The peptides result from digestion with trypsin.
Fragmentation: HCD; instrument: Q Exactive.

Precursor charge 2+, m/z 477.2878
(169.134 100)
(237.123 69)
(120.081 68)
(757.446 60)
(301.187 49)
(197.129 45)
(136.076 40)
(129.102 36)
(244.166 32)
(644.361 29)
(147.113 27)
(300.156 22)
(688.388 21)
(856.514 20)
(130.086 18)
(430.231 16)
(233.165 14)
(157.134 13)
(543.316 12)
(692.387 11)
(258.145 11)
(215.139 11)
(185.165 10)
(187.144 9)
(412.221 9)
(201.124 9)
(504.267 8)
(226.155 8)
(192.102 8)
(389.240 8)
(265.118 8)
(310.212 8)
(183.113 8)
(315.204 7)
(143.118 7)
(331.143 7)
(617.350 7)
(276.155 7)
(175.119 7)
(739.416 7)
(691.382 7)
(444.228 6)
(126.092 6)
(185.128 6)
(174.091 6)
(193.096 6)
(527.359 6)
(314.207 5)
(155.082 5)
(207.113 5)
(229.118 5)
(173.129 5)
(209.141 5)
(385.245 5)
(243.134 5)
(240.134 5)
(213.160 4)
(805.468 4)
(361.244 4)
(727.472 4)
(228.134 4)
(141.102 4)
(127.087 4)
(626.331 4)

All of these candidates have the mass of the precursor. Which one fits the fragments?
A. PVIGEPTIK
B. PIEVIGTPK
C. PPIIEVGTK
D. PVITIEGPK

Select D (PVITIEGPK). Matched b and y fragment ions: 7 for A, 3 for B, 2 for C and 10 for D.

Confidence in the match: 99%
Assigned peaks: y1 +K 147.113, y2 +P 244.166, y3 +G 301.187, y4 +E 430.231, y5 +I 543.316, y6 +T 644.361, y7 +I 757.446, y8 +V 856.514, b2 +PV 197.129, b3 +I 310.212, y1-H2O 129.102, y1-NH3 130.086, y2-H2O 226.155, y4-H2O 412.221, a2 169.134, internal GP-CO 127.087, internal GP 155.082, internal VI-CO 185.165, internal IT-CO 187.144, internal VI 213.160, internal IT 215.139, internal IE 243.134, internal IEG 300.156, internal VIT 314.207